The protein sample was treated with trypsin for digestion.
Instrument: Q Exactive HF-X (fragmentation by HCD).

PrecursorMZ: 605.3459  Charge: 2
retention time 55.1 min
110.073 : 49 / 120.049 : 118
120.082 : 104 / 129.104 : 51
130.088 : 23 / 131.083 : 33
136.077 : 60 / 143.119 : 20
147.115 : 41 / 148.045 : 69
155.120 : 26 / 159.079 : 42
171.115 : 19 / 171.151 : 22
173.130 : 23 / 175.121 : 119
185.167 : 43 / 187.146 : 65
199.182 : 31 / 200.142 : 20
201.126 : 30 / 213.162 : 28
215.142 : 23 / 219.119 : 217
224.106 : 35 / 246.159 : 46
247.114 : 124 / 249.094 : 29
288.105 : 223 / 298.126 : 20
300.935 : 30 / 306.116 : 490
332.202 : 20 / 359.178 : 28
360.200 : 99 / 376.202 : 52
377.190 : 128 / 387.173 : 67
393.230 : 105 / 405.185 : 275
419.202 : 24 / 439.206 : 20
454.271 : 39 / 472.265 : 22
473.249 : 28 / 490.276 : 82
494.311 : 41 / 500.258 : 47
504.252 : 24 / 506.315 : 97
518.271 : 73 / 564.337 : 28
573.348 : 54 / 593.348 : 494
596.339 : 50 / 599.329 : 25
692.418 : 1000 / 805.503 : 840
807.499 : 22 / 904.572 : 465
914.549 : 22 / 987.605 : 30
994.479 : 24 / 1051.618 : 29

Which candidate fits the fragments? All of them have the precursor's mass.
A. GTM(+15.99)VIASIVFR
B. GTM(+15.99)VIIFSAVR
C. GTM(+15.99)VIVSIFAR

Option C.

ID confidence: high
Peak labels: 120.082 (imm(F)), 131.083 (a2), 159.079 (b2), 173.130 (int(SI-CO)), 175.121 (y1), 185.167 (int(VI-CO)), 201.126 (int(SI)), 213.162 (int(VI)), 219.119 (int(M(+15.99)V-CO)), 246.159 (y2), 247.114 (int(M(+15.99)V)), 249.094 (int(TM(+15.99))), 288.105 (b3-H2O), 306.116 (b3), 332.202 (int(IFA)), 360.200 (int(M(+15.99)VI)), 376.202 (y3-NH3), 377.190 (a4), 387.173 (b4-H2O), 393.230 (y3), 405.185 (b4), 454.271 (b5-CH4SO), 490.276 (a5), 500.258 (b5-H2O), 506.315 (y4), 518.271 (b5), 573.348 (precursor-CH4SO++), 593.348 (y5), 596.339 (precursor-H2O++), 599.329 (b6-H2O), 692.418 (y6), 805.503 (y7), 904.572 (y8), 987.605 (y9-CH4SO), 1051.618 (y9)